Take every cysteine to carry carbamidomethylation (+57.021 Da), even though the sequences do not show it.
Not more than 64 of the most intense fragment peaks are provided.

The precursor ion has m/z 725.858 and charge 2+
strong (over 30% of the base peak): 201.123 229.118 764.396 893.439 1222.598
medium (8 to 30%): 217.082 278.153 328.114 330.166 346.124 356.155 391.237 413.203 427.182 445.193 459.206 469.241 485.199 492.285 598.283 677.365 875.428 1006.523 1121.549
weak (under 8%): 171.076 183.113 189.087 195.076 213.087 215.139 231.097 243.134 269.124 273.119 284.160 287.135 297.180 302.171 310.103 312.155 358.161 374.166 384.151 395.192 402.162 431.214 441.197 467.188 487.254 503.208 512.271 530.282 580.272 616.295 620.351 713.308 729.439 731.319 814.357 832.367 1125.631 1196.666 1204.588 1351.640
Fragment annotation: 278.153 y2 +MK, 391.237 y3 +I, 492.285 y4 +T, 677.365 y6 +GQ, 764.396 y7 +S, 893.439 y8 +E, 1006.523 y9 +I, 1121.549 y10 +D, 1222.598 y11 +T, 1351.640 y12 +E, 229.118 b2 +VE, 330.166 b3 +T, 445.193 b4 +D, 875.428 y8-H2O, 1204.588 y11-H2O, 312.155 b3-H2O, 427.182 b4-H2O, 201.123 a2, 302.171 a3, 189.087 int. TD-CO, 213.087 int. ET-H2O, 215.139 int. TI, 217.082 int. TD, 231.097 int. ET, 243.134 int. IE, 269.124 int. GQT-H2O, 273.119 int. SGQ, 287.135 int. GQT, 328.114 int. ETD-H2O, 346.124 int. ETD, 358.161 int. DIE, 374.166 int. SGQT, 402.162 int. ESGQ, 459.206 int. ETDI
Top hit: VETDIESGQTIMK
Match probability: 50%
Runners-up: VETDLESGQTIMK, 50%

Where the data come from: Organisms in this study: Alteromonas macleodii and Ruegeria pomeroyi DSS-3. Conditions of this sample: strain: DSS-3; material: cells; medium: glucose + acetate. The protease used was trypsin. The peptides were measured on Orbitrap Fusion.